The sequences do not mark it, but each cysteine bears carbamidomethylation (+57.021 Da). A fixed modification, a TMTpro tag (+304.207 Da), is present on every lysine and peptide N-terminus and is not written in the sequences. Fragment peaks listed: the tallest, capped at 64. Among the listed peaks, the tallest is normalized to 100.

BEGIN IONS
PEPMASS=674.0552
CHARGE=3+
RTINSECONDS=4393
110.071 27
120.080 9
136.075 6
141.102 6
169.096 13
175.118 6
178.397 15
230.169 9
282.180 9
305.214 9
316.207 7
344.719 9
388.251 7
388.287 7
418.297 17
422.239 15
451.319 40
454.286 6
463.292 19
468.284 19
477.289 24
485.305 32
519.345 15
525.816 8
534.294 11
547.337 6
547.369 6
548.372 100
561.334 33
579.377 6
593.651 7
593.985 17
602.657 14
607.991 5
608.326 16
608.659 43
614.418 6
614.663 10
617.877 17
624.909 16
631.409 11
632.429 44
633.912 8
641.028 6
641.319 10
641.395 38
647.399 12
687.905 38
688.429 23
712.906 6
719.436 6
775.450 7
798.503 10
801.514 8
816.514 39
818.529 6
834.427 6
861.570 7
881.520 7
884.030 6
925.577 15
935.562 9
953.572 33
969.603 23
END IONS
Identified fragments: 110.071 [immonium H]; 141.102 [int(PA-CO)]; 169.096 [int(PA)]; 282.180 [int(PAL)]; 305.214 [cleaved tag]; 316.207 [y3-H3PO4 2+]; 344.719 [y4-H3PO4 2+]; 418.297 [b1]; 451.319 [y1]; 468.284 [b6-H2O 2+]; 477.289 [b6 2+]; 485.305 [y7-H3PO4 2+]; 519.345 [b2]; 525.816 [b7 2+]; 534.294 [y7 2+]; 548.372 [y2]; 561.334 [b8 2+]; 614.418 [b3-H2O]; 617.877 [b9 2+]; 631.409 [y3-H3PO4]; 632.429 [b3]; 641.395 [p-H3PO4 3+]; 687.905 [b11-H3PO4 2+]; 688.429 [y4-H3PO4]; 798.503 [b5-H2O]; 801.514 [y5-H3PO4]; 816.514 [b5]; 925.577 [a6]; 935.562 [b6-H2O]; 953.572 [b6]; 969.603 [y7-H3PO4]
Candidates: {"ITLPSHPALGT[Phospho]PK": "99%"}
Modified residues: phosphorylation on T11
Elemental formula: C77[13C]14H153N18[15N]4O26P
Precursor mass error: +1.1 ppm
Explained intensity: 68%
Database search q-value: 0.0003
Organism: Homo sapiens
Neutral mass: 2019.144 Da
Residues the ladder does not order: P4-S5, G10-T11

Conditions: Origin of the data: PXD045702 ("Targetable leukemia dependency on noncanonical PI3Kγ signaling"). The sample is from Homo sapiens. The peptides result from digestion with trypsin. Fragmentation: HCD; instrument: Orbitrap Fusion Lumos.